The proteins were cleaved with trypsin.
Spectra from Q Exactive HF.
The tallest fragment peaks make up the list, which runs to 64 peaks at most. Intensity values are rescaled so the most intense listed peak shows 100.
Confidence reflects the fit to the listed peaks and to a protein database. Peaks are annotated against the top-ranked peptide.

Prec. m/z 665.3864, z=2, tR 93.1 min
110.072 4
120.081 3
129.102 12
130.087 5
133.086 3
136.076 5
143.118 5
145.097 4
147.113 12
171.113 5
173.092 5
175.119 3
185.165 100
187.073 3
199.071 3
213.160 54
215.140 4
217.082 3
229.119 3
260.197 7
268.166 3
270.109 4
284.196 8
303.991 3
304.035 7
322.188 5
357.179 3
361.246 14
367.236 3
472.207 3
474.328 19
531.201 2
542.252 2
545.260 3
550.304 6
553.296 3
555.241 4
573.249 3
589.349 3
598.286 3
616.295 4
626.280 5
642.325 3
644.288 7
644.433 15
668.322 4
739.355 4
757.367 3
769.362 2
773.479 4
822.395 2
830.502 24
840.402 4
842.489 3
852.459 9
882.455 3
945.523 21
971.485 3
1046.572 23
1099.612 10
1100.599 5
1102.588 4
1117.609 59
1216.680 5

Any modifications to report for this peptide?
No modifications to list.

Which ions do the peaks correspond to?
147.113 -> y1, 260.197 -> y2, 361.246 -> y3, 474.328 -> y4, 644.433 -> y6, 773.479 -> y7, 830.502 -> y8, 945.523 -> y9, 1046.572 -> y10, 1117.609 -> y11, 1216.680 -> y12, 213.160 -> b2, 284.196 -> b3, 129.102 -> y1-18, 130.087 -> y1-17, 550.304 -> y11-18^2, 367.236 -> b4-18, 668.322 -> b7-18, 185.165 -> a2, 143.118 -> VA-28 internal, 145.097 -> AT-28 internal, 171.113 -> VA internal, 173.092 -> AT internal, 187.073 -> GE internal, 199.071 -> TD-18 internal, 215.140 -> LT internal, 217.082 -> TD internal, 357.179 -> GEGI internal

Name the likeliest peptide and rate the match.
IVATDGEGILTLK
Certainty: 0.99